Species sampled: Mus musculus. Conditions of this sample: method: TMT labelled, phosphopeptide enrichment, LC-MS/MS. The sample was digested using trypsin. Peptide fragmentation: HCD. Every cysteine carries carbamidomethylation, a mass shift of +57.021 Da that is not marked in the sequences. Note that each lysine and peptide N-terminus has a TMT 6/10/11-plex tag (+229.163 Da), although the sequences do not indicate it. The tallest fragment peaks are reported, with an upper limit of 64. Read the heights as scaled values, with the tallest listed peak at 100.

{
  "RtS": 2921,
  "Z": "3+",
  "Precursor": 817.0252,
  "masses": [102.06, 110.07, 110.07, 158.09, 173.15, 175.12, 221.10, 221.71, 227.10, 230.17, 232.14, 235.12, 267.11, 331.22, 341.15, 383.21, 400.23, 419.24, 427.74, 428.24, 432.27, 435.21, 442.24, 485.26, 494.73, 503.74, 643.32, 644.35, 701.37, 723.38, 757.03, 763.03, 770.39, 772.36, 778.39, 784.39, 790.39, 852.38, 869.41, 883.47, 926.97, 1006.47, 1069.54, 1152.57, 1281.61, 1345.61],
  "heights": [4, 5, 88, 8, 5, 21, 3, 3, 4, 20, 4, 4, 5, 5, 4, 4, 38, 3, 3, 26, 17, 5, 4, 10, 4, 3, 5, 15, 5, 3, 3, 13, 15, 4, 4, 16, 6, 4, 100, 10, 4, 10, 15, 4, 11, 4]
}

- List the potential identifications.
  TTPDGS[+79.9663]IGEM[+15.9949]EHPENEPAGR
ID confidence: 99%
Other candidates: none

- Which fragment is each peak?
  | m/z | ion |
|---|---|
| 175.12 | y1 |
| 232.14 | y2 |
| 400.23 | y4 |
| 643.32 | y6 |
| 772.36 | y7 |
| 869.41 | y8 |
| 435.21 | y8++ |
| 1006.47 | y9 |
| 503.74 | y9++ |
| 331.22 | b1 |
| 432.27 | b2 |
| 644.35 | b4 |
| 701.37 | b5 |
| 158.09 | y1-NH3 |
| 383.21 | y4-NH3 |
| 852.38 | y8-NH3 |
| 494.73 | y9-H2O++ |
| 770.39 | b6-H3PO4 |
| 883.47 | b7-H3PO4 |
| 1069.54 | b9-H3PO4 |
| 1345.61 | b11-H3PO4 |
| 227.10 | PE internal |
| 235.12 | HP internal |
| 267.11 | EH internal |
| 341.15 | PEN internal |
| 102.06 | immonium E |
| 110.07 | immonium H |
| 230.17 | whole tag |

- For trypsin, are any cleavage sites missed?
  No site was missed.

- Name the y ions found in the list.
  y1, y2, y4, y6, y7, y8 and y9.

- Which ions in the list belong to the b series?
  b1, b2, b4 and b5.

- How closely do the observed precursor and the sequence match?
  The computed m/z is 817.0229; the error is therefore +2.9 ppm.